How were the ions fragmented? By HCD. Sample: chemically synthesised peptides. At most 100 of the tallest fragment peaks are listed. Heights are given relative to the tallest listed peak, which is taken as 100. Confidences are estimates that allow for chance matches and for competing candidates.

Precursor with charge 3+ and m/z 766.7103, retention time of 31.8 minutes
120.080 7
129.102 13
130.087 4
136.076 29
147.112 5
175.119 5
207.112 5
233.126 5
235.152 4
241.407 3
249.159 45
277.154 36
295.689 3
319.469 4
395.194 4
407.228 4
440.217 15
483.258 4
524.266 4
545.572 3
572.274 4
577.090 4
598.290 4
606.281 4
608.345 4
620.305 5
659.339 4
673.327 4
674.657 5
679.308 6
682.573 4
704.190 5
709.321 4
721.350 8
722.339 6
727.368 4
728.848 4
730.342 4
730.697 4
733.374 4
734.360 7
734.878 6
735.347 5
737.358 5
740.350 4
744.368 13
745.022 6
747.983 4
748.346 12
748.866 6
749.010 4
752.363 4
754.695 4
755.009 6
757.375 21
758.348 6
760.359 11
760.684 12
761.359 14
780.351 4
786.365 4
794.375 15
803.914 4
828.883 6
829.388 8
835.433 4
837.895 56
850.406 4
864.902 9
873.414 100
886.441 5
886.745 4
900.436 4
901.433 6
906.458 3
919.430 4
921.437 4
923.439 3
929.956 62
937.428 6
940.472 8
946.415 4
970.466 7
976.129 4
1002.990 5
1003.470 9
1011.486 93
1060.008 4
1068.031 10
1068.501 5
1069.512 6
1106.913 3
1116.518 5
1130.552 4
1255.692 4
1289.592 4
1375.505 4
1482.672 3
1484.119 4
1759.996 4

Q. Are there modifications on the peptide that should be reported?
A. No modification to report.

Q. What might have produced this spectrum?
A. YLYLASNQTNAWGHQRGYR (firm)

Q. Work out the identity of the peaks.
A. y15(2+) = 873.41 | y17(2+) = 1011.49 | y16(2+) = 929.96 | y14(2+) = 837.90 | a2 = 249.16 | b2 = 277.15 | Y immonium = 136.08 | y13(2+) = 794.38 | b3 = 440.22 | y18(2+) = 1068.03 | y15-NH3(2+) = 864.90 | y14-NH3(2+) = 829.39 | y14-H2O(2+) = 828.88 | y1 = 175.12 | y12(2+) = 737.36 | y17(3+) = 674.66 | y16(3+) = 620.31 | y16-NH3(2+) = 921.44 | y12-NH3(2+) = 728.85 | y11(2+) = 673.33 | y9 = 1130.55